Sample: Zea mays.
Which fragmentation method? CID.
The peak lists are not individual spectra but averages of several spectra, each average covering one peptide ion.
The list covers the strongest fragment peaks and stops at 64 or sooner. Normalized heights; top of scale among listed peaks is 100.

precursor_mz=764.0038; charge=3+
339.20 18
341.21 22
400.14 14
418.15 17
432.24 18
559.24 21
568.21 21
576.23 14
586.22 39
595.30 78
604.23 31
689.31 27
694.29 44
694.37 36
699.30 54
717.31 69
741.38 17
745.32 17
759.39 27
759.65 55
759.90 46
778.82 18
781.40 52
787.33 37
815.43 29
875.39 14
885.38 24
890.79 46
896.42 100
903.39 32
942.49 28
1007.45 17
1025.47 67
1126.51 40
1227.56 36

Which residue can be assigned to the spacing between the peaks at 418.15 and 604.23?
With a residue mass of 186.08, tryptophan (W) matches the gap of 186.08.

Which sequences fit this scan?
SADGSWLWC[Carbamidomethyl]TTEDSVYDAVK
Match confidence: 99%

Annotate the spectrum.
400.14 is b5-H2O+ | 418.15 is b5+ | 432.24 is y4+ | 576.23 is a6+ | 586.22 is b6-H2O+ | 595.30 is y5+ | 604.23 is b6+ | 689.31 is a7+ | 694.29 is y12++ | 694.37 is y6+ | 699.30 is b7-H2O+ | 717.31 is b7+ | 778.82 is y13-NH3++ | 781.40 is y7+ | 787.33 is y13++ | 875.39 is a8+ | 885.38 is b8-H2O+ | 896.42 is y8+ | 903.39 is b8+ | 1007.45 is y9-H2O+ | 1025.47 is y9+ | 1126.51 is y10+ | 1227.56 is y11+